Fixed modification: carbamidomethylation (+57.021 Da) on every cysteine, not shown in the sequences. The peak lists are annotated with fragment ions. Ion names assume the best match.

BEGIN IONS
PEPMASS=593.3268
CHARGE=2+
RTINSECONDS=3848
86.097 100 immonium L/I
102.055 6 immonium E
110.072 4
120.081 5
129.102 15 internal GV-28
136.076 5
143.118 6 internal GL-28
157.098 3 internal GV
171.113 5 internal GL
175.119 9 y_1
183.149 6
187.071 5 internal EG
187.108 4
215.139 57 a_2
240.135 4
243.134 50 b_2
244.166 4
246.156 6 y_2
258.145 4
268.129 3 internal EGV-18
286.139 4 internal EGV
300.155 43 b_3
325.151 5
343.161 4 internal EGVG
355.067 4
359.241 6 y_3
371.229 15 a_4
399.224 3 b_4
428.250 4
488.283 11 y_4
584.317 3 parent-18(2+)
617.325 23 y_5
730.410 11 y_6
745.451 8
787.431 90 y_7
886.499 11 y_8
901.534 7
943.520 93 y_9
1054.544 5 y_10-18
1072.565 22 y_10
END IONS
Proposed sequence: IEGVGLEEIAR [99%]
Chemical formula: C51H88N14O18; Calculated mass: 1184.6401 Da; Error: -0.9 ppm; Share of listed intensity explained: 91%; Cleavages seen: 10 of 10; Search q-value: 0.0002; Precursor neutral mass: 1184.639 Da

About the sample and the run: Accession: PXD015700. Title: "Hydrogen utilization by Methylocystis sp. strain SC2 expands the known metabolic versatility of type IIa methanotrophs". Species: Methylocystis hydrogenophila. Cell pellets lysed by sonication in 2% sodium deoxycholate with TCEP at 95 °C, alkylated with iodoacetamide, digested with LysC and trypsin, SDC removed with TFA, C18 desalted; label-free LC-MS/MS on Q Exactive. The protease here was trypsin. Instrument | Q Exactive.